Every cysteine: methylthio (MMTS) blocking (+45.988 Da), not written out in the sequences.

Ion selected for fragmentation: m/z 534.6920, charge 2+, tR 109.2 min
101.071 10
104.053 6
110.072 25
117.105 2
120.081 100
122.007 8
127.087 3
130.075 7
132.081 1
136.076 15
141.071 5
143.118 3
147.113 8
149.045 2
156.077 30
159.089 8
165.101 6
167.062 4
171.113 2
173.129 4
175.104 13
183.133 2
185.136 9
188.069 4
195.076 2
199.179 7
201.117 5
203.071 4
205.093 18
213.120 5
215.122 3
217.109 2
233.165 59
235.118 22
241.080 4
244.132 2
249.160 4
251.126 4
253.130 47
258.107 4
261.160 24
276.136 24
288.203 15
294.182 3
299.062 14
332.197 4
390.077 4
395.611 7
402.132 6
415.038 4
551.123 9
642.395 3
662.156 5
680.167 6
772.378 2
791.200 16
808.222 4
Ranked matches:
#1 LFQECCPH 99%
Mods: only the fixed ones | Elemental formula: C44H65N11O12S4 | Precursor error: -0.2 ppm | Intensity explained: 64% | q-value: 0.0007 | Stretches of unproven order: L1-F2
Peaks accounted for: 101.071 (Q immonium); 110.072 (H immonium); 120.081 (F immonium); 156.077 (y1); 233.165 (a2); 235.118 (y2-H2O); 253.130 (y2); 258.107 (internal-QE); 261.160 (b2); 276.136 (internal-FQ); 395.611 (y6-H2O^2); 402.132 (y3); 551.123 (y4); 662.156 (y5-H2O); 680.167 (y5); 791.200 (y6-NH3); 808.222 (y6)

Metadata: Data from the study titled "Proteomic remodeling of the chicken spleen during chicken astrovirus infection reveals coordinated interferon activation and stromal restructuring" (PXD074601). The specimen is from Gallus gallus. Experimental condition: strain: specific-pathogen-free White Leghorn; material: spleen; time: 4 days post-infection. The peptides result from digestion with trypsin. The data come from Q Exactive.